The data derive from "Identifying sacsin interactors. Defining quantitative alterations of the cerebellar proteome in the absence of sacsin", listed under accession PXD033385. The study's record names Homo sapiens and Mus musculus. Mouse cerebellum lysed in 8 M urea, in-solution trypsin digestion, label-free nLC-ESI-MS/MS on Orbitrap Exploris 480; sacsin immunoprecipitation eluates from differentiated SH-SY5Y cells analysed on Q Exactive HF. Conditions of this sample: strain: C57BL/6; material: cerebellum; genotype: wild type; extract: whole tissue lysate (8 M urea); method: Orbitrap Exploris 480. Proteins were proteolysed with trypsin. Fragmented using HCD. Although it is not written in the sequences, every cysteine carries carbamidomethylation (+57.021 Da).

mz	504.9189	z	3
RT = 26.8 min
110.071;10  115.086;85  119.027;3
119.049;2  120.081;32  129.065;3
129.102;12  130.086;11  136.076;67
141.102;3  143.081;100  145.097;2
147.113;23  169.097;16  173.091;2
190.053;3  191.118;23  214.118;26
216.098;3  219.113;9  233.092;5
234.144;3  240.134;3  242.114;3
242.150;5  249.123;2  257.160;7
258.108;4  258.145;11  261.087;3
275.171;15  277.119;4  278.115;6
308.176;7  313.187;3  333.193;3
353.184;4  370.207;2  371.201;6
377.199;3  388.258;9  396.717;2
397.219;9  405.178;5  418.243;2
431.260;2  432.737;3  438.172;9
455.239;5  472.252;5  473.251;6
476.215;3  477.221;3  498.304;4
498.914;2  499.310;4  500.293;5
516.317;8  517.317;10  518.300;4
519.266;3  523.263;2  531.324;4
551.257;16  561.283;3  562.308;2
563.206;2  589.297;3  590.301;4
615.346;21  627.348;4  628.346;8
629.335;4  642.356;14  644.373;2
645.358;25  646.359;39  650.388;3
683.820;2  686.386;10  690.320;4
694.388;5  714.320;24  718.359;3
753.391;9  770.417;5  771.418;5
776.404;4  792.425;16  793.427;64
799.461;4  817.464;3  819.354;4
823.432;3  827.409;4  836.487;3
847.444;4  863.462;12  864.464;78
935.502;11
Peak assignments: 120.08 [imm. F], 129.10 [y1-H2O], 130.09 [y1-NH3], 136.08 [imm. Y], 147.11 [y1], 257.16 [y4-H2O²⁺], 418.24 [y3], 498.91 [precursor-H2O³⁺], 531.32 [y4], 561.28 [b4], 683.82 [b10²⁺], 690.32 [b5], 694.39 [y5], 819.35 [b6], 823.43 [y6]
Candidate sequences: {"QREFEEYIRDK": "99%"}
Backbone bonds with an ion: 6 of 10; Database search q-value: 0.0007; Order not shown by the fragments: Q1-F4, R9-D10